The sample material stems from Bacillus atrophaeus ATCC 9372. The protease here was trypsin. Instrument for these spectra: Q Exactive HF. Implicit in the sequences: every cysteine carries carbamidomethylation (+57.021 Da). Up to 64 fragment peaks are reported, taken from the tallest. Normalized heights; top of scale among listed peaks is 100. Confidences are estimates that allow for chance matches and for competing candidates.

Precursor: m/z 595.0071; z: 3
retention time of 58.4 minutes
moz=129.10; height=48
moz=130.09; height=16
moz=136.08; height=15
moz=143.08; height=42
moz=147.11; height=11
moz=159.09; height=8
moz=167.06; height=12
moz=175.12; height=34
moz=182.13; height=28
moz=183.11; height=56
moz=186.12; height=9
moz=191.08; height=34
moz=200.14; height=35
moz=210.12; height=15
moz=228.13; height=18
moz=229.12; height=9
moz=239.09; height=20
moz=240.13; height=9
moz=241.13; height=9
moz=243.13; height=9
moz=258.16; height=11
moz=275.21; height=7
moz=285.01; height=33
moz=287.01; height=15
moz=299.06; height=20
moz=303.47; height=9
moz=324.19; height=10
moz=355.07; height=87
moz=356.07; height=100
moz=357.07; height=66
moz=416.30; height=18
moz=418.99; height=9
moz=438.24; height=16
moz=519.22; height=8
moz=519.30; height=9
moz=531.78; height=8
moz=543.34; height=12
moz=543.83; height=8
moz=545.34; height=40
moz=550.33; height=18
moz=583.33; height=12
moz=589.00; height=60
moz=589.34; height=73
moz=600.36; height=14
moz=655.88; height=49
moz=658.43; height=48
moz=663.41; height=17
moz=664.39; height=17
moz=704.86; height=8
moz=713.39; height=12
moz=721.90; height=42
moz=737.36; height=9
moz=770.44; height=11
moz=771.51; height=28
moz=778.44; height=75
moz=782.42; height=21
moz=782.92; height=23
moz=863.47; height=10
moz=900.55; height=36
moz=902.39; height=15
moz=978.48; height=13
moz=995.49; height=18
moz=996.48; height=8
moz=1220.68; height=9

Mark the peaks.
m/z 175.12: y1+
m/z 416.30: y3+
m/z 545.34: y4+
m/z 658.43: y5+
m/z 771.51: y6+
m/z 900.55: y7+
m/z 543.34: y9++
m/z 600.36: y10++
m/z 664.39: y11++
m/z 721.90: y12++
m/z 778.44: y13++
m/z 519.30: y13+++
m/z 228.13: b2+
m/z 655.88: y11-NH3++
m/z 713.39: y12-NH3++
m/z 210.12: b2-H2O+
m/z 324.19: b3-NH3+
m/z 438.24: b4-H2O+
m/z 737.36: b7-H2O+
m/z 995.49: b9-NH3+
m/z 1220.68: b11-H2O+
m/z 200.14: a2+
m/z 589.00: precursor-H2O+++
m/z 589.34: precursor-NH3+++
m/z 186.12: int. GK
m/z 229.12: int. LD
m/z 243.13: int. EI

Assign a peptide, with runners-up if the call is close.
QVLDQNGKEILEIKR
Confidence: near certain, 99%